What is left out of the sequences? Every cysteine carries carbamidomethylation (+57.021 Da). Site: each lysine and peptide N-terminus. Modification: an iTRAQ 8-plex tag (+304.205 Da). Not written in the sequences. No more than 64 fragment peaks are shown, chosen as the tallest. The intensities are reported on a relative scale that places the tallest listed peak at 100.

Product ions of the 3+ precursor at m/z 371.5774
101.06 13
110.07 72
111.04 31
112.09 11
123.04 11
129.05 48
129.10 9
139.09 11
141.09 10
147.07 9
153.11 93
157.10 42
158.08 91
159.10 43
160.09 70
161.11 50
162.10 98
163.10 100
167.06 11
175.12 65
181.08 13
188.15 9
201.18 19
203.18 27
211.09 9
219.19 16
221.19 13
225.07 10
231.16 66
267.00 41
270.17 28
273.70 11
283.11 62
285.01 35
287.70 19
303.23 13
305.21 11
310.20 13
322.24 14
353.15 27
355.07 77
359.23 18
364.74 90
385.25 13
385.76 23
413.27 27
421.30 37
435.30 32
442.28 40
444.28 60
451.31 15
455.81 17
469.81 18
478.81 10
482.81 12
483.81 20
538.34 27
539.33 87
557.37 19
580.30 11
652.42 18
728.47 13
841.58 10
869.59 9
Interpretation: GVLGPPLR
Probability correct: 0.25
Other possibilities: other 0.75
Peak labels: 112.09 (Imm-R-NH3) | 175.12 (y1) | 270.17 (y5(2+)) | 385.25 (y3) | 539.33 (y5) | 652.42 (y6) | 728.47 (b5)

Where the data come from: The analysed material came from Phaeodactylum tricornutum. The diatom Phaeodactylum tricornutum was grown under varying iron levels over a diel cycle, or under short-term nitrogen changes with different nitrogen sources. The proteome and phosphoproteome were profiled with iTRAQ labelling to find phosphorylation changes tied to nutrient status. Recorded for this sample: material: cells. Digestion was done with trypsin. What were the spectra measured on? LTQ Orbitrap Velos.